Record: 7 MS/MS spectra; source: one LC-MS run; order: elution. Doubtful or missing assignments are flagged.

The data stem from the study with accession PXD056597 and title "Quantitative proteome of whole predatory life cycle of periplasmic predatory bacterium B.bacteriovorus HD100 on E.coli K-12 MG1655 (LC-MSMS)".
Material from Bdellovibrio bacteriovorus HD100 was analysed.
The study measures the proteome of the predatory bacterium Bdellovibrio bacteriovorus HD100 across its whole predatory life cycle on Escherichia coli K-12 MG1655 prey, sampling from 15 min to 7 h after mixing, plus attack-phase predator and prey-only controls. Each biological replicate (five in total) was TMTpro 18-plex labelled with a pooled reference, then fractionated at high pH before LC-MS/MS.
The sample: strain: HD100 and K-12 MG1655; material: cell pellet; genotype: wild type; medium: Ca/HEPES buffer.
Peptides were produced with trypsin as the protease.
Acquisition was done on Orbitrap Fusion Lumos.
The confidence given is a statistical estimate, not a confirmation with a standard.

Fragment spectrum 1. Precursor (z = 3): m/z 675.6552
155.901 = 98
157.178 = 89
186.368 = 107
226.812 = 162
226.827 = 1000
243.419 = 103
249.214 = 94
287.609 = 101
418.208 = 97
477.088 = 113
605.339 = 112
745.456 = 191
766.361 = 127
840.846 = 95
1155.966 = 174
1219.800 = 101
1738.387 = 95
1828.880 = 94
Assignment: no confident match

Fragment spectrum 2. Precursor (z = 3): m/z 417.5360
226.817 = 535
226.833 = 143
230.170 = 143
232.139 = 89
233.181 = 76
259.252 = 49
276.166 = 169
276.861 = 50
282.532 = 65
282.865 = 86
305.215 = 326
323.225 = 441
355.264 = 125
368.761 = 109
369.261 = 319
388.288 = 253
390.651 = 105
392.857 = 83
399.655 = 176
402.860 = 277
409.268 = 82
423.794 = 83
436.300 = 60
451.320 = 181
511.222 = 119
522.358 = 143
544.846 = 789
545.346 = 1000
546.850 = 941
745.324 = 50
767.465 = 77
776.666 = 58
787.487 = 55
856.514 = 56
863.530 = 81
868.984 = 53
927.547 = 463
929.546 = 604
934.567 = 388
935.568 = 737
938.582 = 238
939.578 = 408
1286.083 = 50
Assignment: unknown

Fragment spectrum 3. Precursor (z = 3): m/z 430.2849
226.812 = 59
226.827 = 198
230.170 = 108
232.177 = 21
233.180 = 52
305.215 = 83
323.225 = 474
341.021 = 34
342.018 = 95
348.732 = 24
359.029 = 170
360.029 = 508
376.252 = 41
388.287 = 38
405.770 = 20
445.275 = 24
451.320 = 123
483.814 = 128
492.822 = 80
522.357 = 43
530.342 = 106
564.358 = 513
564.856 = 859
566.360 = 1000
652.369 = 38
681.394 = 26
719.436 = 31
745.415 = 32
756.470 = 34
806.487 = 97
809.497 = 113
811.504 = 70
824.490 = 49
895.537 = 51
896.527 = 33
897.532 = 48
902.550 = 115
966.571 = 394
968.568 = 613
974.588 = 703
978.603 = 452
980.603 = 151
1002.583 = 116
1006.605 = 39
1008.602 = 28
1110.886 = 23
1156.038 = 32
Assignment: none found

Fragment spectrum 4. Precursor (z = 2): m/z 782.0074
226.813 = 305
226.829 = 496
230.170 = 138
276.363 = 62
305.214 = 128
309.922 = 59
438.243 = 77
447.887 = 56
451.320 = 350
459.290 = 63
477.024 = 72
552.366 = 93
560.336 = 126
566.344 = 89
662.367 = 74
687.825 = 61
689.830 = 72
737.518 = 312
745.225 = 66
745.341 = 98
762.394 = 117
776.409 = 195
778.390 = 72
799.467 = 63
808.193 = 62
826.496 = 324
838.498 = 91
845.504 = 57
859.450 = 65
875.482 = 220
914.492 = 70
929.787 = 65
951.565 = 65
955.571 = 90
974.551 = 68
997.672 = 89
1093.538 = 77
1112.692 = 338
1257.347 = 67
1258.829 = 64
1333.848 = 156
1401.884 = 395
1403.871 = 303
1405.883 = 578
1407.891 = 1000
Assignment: no reliable match

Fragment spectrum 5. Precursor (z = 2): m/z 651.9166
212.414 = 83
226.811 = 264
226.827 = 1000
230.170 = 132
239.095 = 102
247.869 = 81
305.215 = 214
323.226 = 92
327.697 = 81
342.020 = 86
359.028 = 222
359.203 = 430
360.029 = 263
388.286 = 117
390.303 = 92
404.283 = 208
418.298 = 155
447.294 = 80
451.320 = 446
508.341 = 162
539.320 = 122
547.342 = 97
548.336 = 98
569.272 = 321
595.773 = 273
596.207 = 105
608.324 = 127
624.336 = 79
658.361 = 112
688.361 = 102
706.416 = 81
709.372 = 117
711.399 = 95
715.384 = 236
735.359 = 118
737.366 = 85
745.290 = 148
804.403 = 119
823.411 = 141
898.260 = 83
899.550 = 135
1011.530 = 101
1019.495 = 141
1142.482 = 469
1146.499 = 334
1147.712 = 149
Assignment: no confident match
A peptide near this m/z would explain some peaks: [+304.2071]-TDSTNLSQDAVNMVR, 3+, precursor 652.33. Ions: b3 = 608.32, b4 = 709.37, y7 = 804.40, b5 = 823.41, y9 = 1019.50

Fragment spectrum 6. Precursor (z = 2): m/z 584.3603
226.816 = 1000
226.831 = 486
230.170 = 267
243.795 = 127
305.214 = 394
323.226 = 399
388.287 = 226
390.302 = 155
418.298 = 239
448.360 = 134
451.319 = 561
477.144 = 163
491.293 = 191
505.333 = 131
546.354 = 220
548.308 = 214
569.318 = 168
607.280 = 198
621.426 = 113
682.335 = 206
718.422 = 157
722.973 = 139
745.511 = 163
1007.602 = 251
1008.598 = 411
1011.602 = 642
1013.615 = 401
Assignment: unidentified

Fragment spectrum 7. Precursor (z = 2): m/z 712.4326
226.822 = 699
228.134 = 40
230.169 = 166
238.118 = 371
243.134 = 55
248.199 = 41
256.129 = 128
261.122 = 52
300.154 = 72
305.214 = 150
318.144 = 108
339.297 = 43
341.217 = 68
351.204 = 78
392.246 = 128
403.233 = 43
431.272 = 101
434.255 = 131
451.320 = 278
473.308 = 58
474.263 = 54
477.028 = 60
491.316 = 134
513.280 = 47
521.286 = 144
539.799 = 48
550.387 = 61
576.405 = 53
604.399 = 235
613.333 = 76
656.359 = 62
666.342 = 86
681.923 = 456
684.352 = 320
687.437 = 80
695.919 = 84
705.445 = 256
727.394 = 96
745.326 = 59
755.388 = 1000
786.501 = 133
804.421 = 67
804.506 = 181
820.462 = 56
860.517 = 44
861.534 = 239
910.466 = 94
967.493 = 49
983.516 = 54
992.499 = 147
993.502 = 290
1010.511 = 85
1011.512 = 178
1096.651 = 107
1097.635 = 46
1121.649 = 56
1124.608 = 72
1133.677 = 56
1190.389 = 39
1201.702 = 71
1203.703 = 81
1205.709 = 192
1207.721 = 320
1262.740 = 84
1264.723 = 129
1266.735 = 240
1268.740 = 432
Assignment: unassigned